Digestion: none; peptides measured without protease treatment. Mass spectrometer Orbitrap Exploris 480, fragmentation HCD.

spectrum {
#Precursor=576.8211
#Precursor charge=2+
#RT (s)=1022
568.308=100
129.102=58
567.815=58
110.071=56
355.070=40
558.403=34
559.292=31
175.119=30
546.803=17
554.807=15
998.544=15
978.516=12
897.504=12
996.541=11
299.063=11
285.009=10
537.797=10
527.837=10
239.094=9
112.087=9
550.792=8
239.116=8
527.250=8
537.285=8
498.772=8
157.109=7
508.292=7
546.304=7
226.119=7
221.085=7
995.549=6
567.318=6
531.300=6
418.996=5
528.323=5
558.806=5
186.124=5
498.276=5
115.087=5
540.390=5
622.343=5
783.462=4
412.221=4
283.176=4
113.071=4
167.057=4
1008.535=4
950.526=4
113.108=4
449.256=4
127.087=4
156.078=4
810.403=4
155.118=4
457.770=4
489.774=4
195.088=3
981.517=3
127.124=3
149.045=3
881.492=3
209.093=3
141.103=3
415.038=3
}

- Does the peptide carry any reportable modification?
  No modification to report.

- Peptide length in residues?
  It contains 9 residues.

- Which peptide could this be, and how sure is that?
  HTNLRKNNR - 0.98

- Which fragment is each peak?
  y1 (175.119), y4 (531.300), y7++ (457.770), y8++ (508.292), b2 (239.116), b5 (622.343), b8 (978.516), b8++ (489.774), y1-H2O (157.109), y6-NH3 (783.462), y7-NH3 (897.504), y7-NH3++ (449.256), y8-NH3 (998.544), a8 (950.526), prec-H2O++ (567.815), prec-NH3++ (568.308), Imm-H (110.071), Imm-R-NH3 (112.087)